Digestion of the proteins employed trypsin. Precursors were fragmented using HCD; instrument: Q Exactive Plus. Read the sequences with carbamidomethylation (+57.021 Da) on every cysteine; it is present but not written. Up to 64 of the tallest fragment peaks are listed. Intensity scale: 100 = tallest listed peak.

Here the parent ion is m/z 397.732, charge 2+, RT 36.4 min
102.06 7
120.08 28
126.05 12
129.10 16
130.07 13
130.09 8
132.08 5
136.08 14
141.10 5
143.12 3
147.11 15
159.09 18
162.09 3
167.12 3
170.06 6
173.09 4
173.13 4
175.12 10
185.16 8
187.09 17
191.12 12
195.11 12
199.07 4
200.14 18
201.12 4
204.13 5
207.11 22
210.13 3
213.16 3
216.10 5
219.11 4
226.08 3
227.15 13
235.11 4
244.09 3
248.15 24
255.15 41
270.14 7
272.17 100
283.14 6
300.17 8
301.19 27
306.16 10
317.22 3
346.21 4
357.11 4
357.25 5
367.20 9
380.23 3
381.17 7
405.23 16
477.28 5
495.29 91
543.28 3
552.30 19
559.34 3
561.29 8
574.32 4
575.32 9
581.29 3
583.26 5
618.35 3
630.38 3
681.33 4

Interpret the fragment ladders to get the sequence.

The precursor sits at m/z 397.732 with charge 2+, so the neutral mass is 793.449 Da.

y series from the C-terminal end, starting value H2O + H+ (19.018):
y1 147.11: +128.09 = K
y2 204.13: +57.02 = G
y3 301.19: +97.06 = P
y5 495.29: +194.10 = a gap, perhaps G + H, or P + P
Subtracting the last y ion from MH+: 299.17 = a gap, perhaps L/I + W

Partial sequence: {299.17}{194.10}PGK.

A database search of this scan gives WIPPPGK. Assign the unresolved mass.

299.17: WI, 299.163 by calculation
194.10: PP, 194.106 by calculation
Peptide mass: 793.449 Da (calculated).

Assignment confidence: very likely, 95%
Peak identities: 147.11 -> y1; 204.13 -> y2; 301.19 -> y3; 495.29 -> y5; 248.15 -> y5²⁺; 300.17 -> b2; 129.10 -> y1-H2O; 130.09 -> y1-NH3; 380.23 -> y4-H2O; 272.17 -> a2; 159.09 -> imm W